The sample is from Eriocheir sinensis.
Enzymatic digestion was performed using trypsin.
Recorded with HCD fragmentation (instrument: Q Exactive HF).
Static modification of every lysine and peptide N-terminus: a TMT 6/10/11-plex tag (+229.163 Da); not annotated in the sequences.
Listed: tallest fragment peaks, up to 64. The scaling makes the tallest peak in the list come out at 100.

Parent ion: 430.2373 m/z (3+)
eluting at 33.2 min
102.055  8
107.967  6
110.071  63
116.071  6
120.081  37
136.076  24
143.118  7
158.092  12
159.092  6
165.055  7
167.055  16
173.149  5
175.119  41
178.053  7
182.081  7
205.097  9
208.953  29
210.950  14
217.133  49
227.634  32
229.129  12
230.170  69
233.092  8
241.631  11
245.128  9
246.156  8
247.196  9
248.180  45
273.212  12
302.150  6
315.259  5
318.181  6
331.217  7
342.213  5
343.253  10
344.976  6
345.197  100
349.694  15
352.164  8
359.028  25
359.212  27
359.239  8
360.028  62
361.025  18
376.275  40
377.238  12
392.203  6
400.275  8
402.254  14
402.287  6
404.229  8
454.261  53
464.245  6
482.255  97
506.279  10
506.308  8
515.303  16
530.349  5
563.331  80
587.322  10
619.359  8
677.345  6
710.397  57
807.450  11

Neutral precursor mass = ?
Neutral mass = 3 × (m/z − 1.00728) = 1287.690 Da.

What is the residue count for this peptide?
The peptide has 9 residues.

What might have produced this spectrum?
DHPFGFIAR [99%]

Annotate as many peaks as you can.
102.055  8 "unknown"
107.967  6 "unknown"
110.071  63 "H immonium"
116.071  6 "unknown"
120.081  37 "F immonium"
136.076  24 "unknown"
143.118  7 "unknown"
158.092  12 "y1-NH3"
159.092  6 "unknown"
165.055  7 "unknown"
167.055  16 "unknown"
173.149  5 "unknown"
175.119  41 "y1"
178.053  7 "unknown"
182.081  7 "unknown"
205.097  9 "internal FG"
208.953  29 "unknown"
210.950  14 "unknown"
217.133  49 "internal PF-CO"
227.634  32 "unknown"
229.129  12 "y2-NH3"
230.170  69 "intact tag"
233.092  8 "unknown"
241.631  11 "b2++"
245.128  9 "internal PF"
246.156  8 "y2"
247.196  9 "unknown"
248.180  45 "unknown"
273.212  12 "unknown"
302.150  6 "internal PFG"
315.259  5 "unknown"
318.181  6 "internal GFI"
331.217  7 "unknown"
342.213  5 "y3-NH3"
343.253  10 "unknown"
344.976  6 "unknown"
345.197  100 "b1"
349.694  15 "unknown"
352.164  8 "internal FGF"
359.028  25 "unknown"
359.212  27 "unknown"
359.239  8 "y3"
360.028  62 "unknown"
361.025  18 "unknown"
376.275  40 "unknown"
377.238  12 "unknown"
392.203  6 "b5++"
400.275  8 "unknown"
402.254  14 "unknown"
402.287  6 "unknown"
404.229  8 "y7++"
454.261  53 "a2"
464.245  6 "b2-H2O"
482.255  97 "b2"
506.279  10 "unknown"
506.308  8 "y4"
515.303  16 "unknown"
530.349  5 "unknown"
563.331  80 "y5"
587.322  10 "unknown"
619.359  8 "unknown"
677.345  6 "unknown"
710.397  57 "y6"
807.450  11 "y7"

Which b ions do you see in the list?
b1, b2 and b5.

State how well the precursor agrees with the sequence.
Theoretical m/z 430.2382; mass error -2.0 ppm.

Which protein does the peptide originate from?
SUMO-conjugating enzyme (UBC9, G9BMP2), residues 19 to 27.